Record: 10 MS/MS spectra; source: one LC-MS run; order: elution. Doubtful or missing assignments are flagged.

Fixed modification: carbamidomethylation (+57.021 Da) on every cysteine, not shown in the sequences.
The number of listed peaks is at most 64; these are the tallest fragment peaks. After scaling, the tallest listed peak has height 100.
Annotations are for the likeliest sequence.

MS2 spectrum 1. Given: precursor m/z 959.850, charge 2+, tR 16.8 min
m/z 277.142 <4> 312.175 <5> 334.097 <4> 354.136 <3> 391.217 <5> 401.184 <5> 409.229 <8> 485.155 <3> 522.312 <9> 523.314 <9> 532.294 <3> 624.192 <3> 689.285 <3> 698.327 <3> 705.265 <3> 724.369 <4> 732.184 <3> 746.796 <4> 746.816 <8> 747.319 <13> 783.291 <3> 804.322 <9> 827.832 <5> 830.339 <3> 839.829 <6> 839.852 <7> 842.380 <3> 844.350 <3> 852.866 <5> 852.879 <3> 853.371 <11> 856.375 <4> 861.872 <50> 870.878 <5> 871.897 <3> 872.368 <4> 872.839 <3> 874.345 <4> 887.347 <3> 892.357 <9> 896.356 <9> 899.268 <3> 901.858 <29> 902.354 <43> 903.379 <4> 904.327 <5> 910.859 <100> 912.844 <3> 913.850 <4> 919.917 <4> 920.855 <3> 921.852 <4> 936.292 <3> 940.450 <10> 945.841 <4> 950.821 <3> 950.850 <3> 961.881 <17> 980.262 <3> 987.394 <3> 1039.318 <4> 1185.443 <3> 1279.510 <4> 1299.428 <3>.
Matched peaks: y2 +HR = 312.18; y3 +P = 409.23; y4 +L = 522.31; y6 +SD = 724.37; y8 +SE = 940.45; y11 +GS(ph)D = 1279.51; y13^2 +GR = 746.82; y14^2 +D = 804.32; y3-18 = 391.22; precursor-98^2 = 910.86; precursor-18^2 = 950.85; y13^2 13C = 747.32
Sequences that fit:
- GSS(ph)DGRGS(ph)DSESDLPHR	0.65
- GS(ph)SDGRGS(ph)DSESDLPHR	0.25
Source protein: LIM and calponin homology domains-containing protein 1 (LIMCH1, Q9UPQ0)

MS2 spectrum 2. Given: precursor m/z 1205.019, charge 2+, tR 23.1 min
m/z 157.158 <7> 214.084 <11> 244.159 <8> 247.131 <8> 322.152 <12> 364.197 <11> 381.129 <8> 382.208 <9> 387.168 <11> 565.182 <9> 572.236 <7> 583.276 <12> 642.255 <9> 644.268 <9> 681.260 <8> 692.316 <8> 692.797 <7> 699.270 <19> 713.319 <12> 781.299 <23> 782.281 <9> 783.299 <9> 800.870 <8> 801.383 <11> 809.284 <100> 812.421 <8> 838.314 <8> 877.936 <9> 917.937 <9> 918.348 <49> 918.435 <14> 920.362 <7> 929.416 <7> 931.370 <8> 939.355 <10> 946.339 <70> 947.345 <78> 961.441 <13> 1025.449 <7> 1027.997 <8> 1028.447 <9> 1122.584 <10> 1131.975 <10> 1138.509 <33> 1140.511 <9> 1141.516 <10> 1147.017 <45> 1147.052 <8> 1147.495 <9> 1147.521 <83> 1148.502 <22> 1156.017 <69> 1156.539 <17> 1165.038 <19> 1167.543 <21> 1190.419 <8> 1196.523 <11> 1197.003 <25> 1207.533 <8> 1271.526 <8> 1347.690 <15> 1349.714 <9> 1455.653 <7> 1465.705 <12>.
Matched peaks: y6 = 642.26; y7 +G = 699.27; y15^2 = 800.87; y17^2 +PH = 917.94; y18^2 +S = 961.44; b7 = 809.28; b8 +H = 946.34; b12^2 = 692.32; b21^2 = 1131.98; y7-18 = 681.26; y21-18^2 = 1140.51; a8 = 918.35; precursor-98^2 = 1156.02; precursor-17^2 = 1196.52; int SPH = 322.15; y17^2 13C = 918.44; b8 13C = 947.35
Sequences that fit:
- (pyro)-QESCSPHHPQVLAQQGSGSS(ph)PK	0.55
- (pyro)-QESCSPHHPQVLAQQGSGS(ph)SPK	0.20
- (pyro)-QESCSPHHPQVLAQQGS(ph)GSSPK	0.15
Source protein: Zinc finger protein 687 (ZNF687, Q8N1G0)

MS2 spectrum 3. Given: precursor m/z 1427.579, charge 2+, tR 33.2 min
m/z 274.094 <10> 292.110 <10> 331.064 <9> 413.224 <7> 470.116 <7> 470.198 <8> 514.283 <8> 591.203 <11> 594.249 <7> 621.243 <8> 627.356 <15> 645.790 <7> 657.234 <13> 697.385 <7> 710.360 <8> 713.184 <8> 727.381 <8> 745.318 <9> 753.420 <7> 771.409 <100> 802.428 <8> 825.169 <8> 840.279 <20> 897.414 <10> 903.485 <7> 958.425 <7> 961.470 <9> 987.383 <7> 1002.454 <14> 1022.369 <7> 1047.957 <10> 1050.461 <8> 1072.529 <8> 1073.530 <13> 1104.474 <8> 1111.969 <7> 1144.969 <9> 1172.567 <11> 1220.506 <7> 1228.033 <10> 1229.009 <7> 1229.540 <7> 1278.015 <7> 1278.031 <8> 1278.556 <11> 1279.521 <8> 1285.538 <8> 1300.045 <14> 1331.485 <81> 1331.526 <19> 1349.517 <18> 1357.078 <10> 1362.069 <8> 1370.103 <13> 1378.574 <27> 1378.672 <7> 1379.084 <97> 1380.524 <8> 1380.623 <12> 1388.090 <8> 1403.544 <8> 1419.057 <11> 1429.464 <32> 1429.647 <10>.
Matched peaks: y3 +HTR = 413.22; y5 +LT = 627.36; y7 +GS = 771.41; y10 +SVD = 1072.53; y21-98^2 = 1228.03; y22-98^2 = 1285.54; b22-18^2 = 1331.53; precursor-98^2 = 1378.57; precursor-17^2 = 1419.06
Sequences that fit:
- WDS(ph)YENFNQHHEDSVDGSLTHTR	0.45
- WDSYENFNQHHEDS(ph)VDGSLTHTR	0.40
Source protein: Tensin-2 (TNS2, Q63HR2)

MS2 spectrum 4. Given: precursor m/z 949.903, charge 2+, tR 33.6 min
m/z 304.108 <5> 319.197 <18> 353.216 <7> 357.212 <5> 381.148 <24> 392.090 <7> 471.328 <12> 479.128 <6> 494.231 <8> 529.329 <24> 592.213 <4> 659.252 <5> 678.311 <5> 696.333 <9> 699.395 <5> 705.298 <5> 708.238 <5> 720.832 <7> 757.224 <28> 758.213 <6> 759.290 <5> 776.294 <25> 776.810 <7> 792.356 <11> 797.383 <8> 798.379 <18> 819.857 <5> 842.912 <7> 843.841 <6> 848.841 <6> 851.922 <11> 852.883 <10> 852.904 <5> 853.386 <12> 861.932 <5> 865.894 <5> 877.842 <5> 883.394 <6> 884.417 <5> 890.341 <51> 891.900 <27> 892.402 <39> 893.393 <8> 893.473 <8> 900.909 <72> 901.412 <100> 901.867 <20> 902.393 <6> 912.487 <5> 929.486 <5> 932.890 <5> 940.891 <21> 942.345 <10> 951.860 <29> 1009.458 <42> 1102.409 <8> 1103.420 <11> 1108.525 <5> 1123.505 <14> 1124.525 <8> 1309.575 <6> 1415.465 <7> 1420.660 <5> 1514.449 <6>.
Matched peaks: y3 +TAK = 319.20; y5 +PI = 529.33; y6 +S(ph) = 696.33; y7 +T = 797.38; y9 +PD = 1009.46; y10 +N = 1123.51; y13 +PSL = 1420.66; b3 +S(ph)HS = 392.09; b4 +S = 479.13; b7 +PSL = 776.29; b8 +N = 890.34; b10 +PD = 1102.41; y7-98 = 699.40; b4-98 = 381.15; b7-98 = 678.31; b8-98 = 792.36; precursor-98^2 = 900.91; precursor-18^2 = 940.89; precursor-98^2 13C = 901.41
Sequences that fit:
- S(ph)HSSPSLNPDTS(ph)PITAK	0.50
- SHSS(ph)PSLNPDTS(ph)PITAK	0.30
- SHS(ph)SPSLNPDTS(ph)PITAK	0.15
Source protein: PH and SEC7 domain-containing protein 3 (PSD3, Q9NYI0)

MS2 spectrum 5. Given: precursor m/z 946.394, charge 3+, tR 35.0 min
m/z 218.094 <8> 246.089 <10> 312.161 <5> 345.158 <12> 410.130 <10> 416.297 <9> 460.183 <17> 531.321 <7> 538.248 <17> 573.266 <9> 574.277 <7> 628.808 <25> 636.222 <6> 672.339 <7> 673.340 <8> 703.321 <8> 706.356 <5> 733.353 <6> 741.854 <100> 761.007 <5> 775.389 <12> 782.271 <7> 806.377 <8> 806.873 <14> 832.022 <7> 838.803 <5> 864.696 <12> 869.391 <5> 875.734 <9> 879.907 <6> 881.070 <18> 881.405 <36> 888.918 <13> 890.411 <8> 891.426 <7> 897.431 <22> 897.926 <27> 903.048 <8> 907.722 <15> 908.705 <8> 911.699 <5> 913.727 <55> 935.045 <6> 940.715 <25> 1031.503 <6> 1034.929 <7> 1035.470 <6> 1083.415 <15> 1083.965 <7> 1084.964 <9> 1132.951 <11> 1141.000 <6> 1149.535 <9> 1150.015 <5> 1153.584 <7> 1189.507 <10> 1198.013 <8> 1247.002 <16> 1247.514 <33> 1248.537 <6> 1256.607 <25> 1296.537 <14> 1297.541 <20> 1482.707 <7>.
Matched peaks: y3 +RLK = 416.30; y4 +D = 531.32; y6 +ED = 775.39; y7 +D = 890.41; y12^2 = 782.27; y13^2 +L = 838.80; y17^2 = 1083.42; y18^2 +V = 1132.95; y19^2 +L = 1189.51; y20^2 +D = 1247.00; y21^2 +V = 1296.54; y21^3 = 864.70; b2 +NM = 246.09; b3 +V = 345.16; b4 +D = 460.18; b5 +L = 573.27; b6 +V = 672.34; b12^2 = 706.36; y18-98^2 = 1083.97; y20-98^2 = 1198.01; b11-18 = 1256.61; b11-18^2 = 628.81; a2 = 218.09; precursor-98^3 = 913.73; precursor-17^3 = 940.72; y20^2 13C = 1247.51
Sequences that fit:
- NMVDLVNTHHLHSS(ph)S(ph)DDEDDRLK	0.25
- NMVDLVNTHHLHS(ph)S(ph)SDDEDDRLK	0.20
- NMVDLVNTHHLHS(ph)SS(ph)DDEDDRLK	0.20
- NMVDLVNT(ph)HHLHS(ph)SSDDEDDRLK	0.10

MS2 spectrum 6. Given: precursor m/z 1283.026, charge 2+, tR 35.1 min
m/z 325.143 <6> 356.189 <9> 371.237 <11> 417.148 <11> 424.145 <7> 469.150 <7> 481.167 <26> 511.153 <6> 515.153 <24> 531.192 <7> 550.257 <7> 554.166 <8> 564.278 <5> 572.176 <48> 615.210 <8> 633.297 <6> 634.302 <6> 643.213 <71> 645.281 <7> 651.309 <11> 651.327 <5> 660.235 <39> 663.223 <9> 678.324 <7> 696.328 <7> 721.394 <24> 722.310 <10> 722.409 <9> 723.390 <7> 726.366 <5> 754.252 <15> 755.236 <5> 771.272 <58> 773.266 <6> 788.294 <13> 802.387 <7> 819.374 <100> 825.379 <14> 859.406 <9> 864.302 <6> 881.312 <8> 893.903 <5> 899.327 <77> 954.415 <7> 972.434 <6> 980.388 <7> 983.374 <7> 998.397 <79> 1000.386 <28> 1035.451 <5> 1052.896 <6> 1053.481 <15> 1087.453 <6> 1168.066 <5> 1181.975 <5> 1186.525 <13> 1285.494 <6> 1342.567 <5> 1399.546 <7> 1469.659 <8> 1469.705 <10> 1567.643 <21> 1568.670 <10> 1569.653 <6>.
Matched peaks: y3 +PVR = 371.24; y7 = 819.37; y8 +T(ph) = 1000.39; y13 = 1399.55; y15 +PA = 1567.64; b4 = 515.15; b5 +G = 572.18; b6 +A = 643.21; b7 +Q = 771.27; b8 +Q = 899.33; b9 +V = 998.40; y7-98 = 721.39; y15-98 = 1469.66; b5-18 = 554.17; b7-17 = 754.25; b8-18 = 881.31; b9-18 = 980.39; int QQV = 356.19
Sequences that fit:
- (pyro)-QENCGAQQVPAGPGTST(ph)PPSS(ph)PVR	0.80
- (pyro)-QENCGAQQVPAGPGTST(ph)PPS(ph)SPVR	0.10
Source protein: tRNA-dihydrouridine(47) synthase [NAD(P)(+)]-like (DUS3L, Q96G46)

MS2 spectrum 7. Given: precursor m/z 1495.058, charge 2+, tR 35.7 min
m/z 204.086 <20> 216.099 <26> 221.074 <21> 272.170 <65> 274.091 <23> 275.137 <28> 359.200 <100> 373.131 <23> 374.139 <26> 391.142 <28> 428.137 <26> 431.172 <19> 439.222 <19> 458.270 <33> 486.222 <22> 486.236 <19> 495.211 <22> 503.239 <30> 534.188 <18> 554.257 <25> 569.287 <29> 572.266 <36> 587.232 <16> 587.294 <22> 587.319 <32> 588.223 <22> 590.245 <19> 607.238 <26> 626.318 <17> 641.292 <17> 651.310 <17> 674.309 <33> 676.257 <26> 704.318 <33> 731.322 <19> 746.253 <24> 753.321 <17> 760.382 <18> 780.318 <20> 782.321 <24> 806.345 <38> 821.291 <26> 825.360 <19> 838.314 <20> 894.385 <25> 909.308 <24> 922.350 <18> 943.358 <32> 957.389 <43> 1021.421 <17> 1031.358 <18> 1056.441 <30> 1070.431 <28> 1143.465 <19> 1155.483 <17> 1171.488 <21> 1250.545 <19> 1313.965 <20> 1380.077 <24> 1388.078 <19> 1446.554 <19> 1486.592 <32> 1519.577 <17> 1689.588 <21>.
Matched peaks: y2 +PR = 272.17; y3 +S = 359.20; y4 +V = 458.27; y5 +E = 587.32; b5 = 503.24; b8 +STD = 806.35; b10 +SY = 1056.44; b11 +S = 1143.47; y13-98 = 1519.58; b5-17 = 486.22; b6-18 = 572.27; int SSTD = 391.14; int DEVS = 431.17
Sequences that fit:
- SISQSSTDSYSSAAS(ph)YTDSS(ph)DDEVSPR	0.10
- SISQSSTDSYSSAASYTDS(ph)S(ph)DDEVSPR	0.10
- SISQSSTDSYSSAAS(ph)YTDS(ph)SDDEVSPR	0.10
- SISQSSTDSYSSAASYT(ph)DSS(ph)DDEVSPR	0.10

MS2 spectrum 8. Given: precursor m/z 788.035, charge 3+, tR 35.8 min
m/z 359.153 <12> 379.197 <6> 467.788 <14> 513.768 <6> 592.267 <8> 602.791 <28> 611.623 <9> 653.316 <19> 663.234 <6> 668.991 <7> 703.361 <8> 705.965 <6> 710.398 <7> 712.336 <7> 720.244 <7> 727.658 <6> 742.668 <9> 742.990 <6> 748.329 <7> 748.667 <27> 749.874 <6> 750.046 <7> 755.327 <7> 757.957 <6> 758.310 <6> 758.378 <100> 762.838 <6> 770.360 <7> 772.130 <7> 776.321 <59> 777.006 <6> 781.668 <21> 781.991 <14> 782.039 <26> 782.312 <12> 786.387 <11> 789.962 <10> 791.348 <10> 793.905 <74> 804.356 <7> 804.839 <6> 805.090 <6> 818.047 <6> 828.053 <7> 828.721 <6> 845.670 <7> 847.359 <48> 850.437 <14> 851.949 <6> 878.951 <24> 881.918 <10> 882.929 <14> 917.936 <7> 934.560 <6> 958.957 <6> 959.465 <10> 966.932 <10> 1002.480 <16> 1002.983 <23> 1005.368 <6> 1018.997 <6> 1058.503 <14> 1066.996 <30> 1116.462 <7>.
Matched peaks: y10^2 = 602.79; y11^2 +T = 653.32; y13^2 +PL = 758.38; y14^2 +A = 793.91; y15^2 +I = 850.44; y16^2 +G = 878.95; y17^2 +C = 958.96; y18^2 +S = 1002.48; y19^2 +E = 1067.00; b3 +TQE = 359.15; b6 +SCG = 663.23; b7 +I = 776.32; b8 +A = 847.36; y13-17^2 = 749.87; y19-17^2 = 1058.50; b7-18 = 758.31; b17-98^2 = 882.93; a7 = 748.33; precursor-18^3 = 782.04; y17^2 13C = 959.47; y18^2 13C = 1002.98
Sequences that fit:
- TQESCGIAPLTPSQS(ph)PKPEVR	0.80
- TQESCGIAPLTPS(ph)QSPKPEVR	0.15
Source protein: Heat shock 70 kDa protein 12B (HSPA12B, Q96MM6)

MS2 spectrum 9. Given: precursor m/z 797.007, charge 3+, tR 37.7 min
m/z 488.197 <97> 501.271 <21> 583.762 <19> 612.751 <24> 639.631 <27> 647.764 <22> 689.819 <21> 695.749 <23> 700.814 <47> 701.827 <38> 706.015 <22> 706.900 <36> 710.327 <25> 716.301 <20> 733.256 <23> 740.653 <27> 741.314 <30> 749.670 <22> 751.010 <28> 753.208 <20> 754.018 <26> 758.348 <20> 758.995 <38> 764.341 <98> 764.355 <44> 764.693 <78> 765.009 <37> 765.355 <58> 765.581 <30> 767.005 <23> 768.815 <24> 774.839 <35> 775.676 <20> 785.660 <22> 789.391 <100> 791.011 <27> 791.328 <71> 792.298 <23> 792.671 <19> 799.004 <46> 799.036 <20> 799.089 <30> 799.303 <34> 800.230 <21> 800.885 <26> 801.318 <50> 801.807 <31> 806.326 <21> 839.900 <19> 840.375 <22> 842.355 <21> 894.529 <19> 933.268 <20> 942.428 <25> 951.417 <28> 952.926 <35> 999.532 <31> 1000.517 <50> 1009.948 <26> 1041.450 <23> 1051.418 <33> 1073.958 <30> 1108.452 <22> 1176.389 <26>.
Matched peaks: y7 = 789.39; y9 +PL = 999.53; y10^2 +S(ph) = 583.76; y12^2 +PH = 700.81; y16^2 = 951.42; b4 = 488.20; b7 +PQE = 842.36; b11^2 = 695.75; b18^2 = 1051.42; y16-18^2 = 942.43; b13-17^2 = 792.30; precursor-98^3 = 764.36; precursor-64^3 = 775.68; precursor-18^3 = 791.01; precursor-17^3 = 791.33; precursor-98^3 13C = 764.69
Sequences that fit:
- DKEDPQEM(ox)PHS(ph)PLGSMPEIR	0.90
Theoretical neutral mass: 2388.0127 Da
Source protein: Sp110 nuclear body protein (SP110, Q9HB58)
Residues whose order the peaks leave open: D1-D4, P5-E7, P9-H10, P12-L13, G14-E18, I19-R20

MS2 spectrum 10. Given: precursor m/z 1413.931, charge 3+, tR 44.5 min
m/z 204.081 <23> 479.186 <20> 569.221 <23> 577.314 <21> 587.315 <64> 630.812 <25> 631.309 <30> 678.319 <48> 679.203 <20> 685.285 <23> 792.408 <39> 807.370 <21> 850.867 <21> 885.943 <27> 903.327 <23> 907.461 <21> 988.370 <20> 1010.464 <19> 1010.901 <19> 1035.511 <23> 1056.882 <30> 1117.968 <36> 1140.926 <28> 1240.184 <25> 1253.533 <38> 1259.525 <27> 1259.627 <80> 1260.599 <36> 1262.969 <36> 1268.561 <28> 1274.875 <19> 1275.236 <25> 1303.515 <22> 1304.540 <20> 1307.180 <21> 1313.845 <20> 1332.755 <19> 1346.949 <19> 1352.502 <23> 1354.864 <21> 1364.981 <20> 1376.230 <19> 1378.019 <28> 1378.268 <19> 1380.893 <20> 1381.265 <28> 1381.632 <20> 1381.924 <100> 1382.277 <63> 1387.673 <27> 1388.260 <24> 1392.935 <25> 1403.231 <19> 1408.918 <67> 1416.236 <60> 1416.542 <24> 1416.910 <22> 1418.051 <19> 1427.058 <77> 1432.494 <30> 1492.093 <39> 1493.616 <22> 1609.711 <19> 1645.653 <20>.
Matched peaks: y4 = 577.31; y6 +SQ = 792.41; y10 = 1259.63; y11 +Q = 1387.67; b6 = 678.32; b11 = 1253.53; b20^2 = 1140.93; b25^2 = 1427.06; b25-18^2 = 1418.05; precursor-98^3 = 1381.27
Sequences that fit:
- YGTELNQGDM(ox)KPPSY(ph)DSDEGNETEVQPQQNSQLMWK	0.20
- YGTELNQGDM(ox)KPPS(ph)YDSDEGNETEVQPQQNSQLMWK	0.15
- YGTELNQGDM(ox)KPPSYDS(ph)DEGNETEVQPQQNSQLMWK	0.10
- YGTELNQGDM(ox)KPPSYDSDEGNET(ph)EVQPQQNSQLMWK	0.10

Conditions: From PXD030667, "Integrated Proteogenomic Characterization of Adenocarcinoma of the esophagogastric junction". Organism: Homo sapiens. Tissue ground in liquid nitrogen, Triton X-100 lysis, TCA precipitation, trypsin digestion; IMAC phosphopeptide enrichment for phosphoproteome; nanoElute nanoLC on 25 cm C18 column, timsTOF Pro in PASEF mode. The sample was digested using trypsin.